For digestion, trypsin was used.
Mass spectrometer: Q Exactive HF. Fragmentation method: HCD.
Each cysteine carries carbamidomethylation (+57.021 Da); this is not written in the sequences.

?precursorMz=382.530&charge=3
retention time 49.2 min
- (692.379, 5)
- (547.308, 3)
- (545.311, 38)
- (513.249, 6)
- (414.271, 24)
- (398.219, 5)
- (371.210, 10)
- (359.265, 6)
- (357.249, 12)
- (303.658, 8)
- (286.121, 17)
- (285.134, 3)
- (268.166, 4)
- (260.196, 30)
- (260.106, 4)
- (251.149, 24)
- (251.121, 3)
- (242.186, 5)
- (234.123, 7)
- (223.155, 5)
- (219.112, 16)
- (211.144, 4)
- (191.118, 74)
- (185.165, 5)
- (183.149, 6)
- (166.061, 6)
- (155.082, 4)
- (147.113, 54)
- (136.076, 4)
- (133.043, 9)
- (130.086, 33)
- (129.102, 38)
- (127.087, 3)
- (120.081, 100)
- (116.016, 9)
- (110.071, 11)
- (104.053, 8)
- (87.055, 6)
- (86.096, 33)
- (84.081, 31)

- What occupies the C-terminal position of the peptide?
  That is lysine (K).

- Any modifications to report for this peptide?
  Nope.

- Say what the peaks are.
  147.11 (y1 +K), 260.20 (y2 +L), 359.27 (y3 +V), 251.15 (b2 +LH), 398.22 (b3 +F), 513.25 (b4 +D), 129.10 (y1-H2O), 130.09 (y1-NH3), 242.19 (y2-H2O), 223.16 (a2), 260.11 (internal CV), 285.13 (internal HF), 84.08 (imm. K-NH3), 86.10 (imm. L/I), 87.06 (imm. N), 110.07 (imm. H), 120.08 (imm. F), 133.04 (imm. C(cam))

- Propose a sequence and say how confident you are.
  LHFDNCVLK
Confidence in the match: secure

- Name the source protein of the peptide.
  ATPase family AAA domain-containing protein 3B (ATAD3B, Q5T9A4, Homo sapiens), residues 487 to 495.

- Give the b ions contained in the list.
  b2, b3 and b4.